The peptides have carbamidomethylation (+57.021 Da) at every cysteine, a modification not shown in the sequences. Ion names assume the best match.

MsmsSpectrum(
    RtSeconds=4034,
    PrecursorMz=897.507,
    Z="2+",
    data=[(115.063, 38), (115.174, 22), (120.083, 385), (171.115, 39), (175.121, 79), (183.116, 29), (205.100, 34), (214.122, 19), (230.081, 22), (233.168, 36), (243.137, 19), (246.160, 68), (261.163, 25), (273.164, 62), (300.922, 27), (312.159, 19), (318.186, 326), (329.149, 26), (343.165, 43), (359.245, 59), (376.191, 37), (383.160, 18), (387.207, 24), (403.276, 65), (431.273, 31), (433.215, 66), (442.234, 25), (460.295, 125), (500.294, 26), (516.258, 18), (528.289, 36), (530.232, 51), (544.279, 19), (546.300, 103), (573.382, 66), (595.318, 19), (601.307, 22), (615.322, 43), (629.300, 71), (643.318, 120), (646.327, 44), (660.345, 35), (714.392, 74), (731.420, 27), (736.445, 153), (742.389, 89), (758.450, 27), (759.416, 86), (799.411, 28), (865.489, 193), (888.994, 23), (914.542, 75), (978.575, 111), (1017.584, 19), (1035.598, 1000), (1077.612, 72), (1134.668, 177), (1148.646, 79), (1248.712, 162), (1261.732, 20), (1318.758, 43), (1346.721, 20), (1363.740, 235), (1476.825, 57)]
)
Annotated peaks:
Imm-F	120.08
b2	171.12
y1	175.12
GF internal	205.10
NV internal	214.12
DN internal	230.08
FL-CO internal	233.17
y2	246.16
FL internal	261.16
b3	318.19
DNV internal	329.15
LDN internal	343.17
y3	359.25
FLD internal	376.19
a4	403.28
b4	431.27
GFLD internal	433.22
LDNV internal	442.23
y4	460.30
b5-H2O	528.29
b5	546.30
y5	573.38
b6-NH3	643.32
b6	660.35
a7	731.42
y6	736.45
b7-NH3	742.39
b7	759.42
b8-NH3	799.41
y7	865.49
prec-NH3 2+	888.99
y8	978.58
y9-H2O	1017.58
y9	1035.60
y10	1134.67
y11	1248.71
y12-NH3	1346.72
y12	1363.74
y13	1476.83
Possible sequences:
#1 LGFLDNVGLEYLTLAR (99%)
Modifications: none | Monoisotopic mass: 1792.9723 Da | Intensity explained: 82% | Cleavages seen: 14 of 15 | Organism: Brochothrix thermosphacta | Residues the ladder does not order: L1-G2
Probably co-isolated: ELSFGLAYGVVIEELR [z=2] - b2 243.14, y6 758.45, y8 914.54, y9 1077.61, y10 1148.65, y11 1261.73, y12 1318.76

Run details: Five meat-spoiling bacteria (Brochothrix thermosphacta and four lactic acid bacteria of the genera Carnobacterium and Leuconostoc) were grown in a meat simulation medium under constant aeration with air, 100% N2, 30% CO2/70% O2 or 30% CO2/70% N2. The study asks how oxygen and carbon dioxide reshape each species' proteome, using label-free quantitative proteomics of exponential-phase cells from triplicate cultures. Sample conditions: material: bacterial cells; medium: meat simulation medium; time: exponential growth phase. Digest: trypsin. Instrument: Q Exactive HF-X, HCD.